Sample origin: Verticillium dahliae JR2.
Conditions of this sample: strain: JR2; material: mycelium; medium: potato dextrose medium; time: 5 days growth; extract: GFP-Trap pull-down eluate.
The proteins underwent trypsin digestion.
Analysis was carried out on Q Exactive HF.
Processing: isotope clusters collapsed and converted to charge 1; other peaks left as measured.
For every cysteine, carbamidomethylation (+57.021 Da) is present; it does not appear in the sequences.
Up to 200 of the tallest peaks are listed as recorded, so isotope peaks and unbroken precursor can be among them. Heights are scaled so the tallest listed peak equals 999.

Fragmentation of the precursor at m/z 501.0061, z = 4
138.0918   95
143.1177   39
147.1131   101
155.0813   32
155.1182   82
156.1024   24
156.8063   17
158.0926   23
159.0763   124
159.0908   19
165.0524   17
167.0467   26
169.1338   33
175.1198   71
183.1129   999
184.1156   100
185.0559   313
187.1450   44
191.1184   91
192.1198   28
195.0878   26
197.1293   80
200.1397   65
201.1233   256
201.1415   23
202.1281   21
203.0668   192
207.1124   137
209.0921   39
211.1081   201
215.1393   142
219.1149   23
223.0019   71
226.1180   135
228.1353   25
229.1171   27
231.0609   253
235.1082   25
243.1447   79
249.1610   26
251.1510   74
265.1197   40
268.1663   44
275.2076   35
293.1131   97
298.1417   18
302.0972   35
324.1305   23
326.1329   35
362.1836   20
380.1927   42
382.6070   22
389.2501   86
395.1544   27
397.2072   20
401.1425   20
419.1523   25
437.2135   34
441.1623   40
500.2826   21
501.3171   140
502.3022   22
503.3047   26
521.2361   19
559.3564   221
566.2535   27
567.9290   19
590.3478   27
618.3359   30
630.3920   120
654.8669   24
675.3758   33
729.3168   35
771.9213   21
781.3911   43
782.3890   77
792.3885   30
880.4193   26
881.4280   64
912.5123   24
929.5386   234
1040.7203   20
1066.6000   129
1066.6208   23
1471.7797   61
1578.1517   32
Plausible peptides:
  EVDDAYELHGELAGLNKK, high, 90%
Modified residues: none
Theoretical neutral mass: 1999.9851 Da
Precursor mass error: +5.1 ppm
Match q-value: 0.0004
Order not shown by the fragments: E1-V2, G10-L12, G14-L15
Fragment matches: y1 at 147.1131, a2 at 201.1233, a2 M+1 at 202.1281, b2-H2O at 211.1081, b2 at 229.1171, y2 at 275.2076, internal DDA at 302.0972, internal HGE at 324.1305, b3-H2O at 326.1329, internal ELH-H2O at 362.1836, internal ELH at 380.1927, y3 at 389.2501, internal ELHG at 437.2135, b4-H2O at 441.1623, y5 at 559.3564, y11 2+ at 590.3478, y6 at 630.3920, y12 2+ at 654.8669, y14 2+ at 771.9213, y9-NH3 at 912.5123, y9 at 929.5386, y10 at 1066.6000, y13 at 1471.7797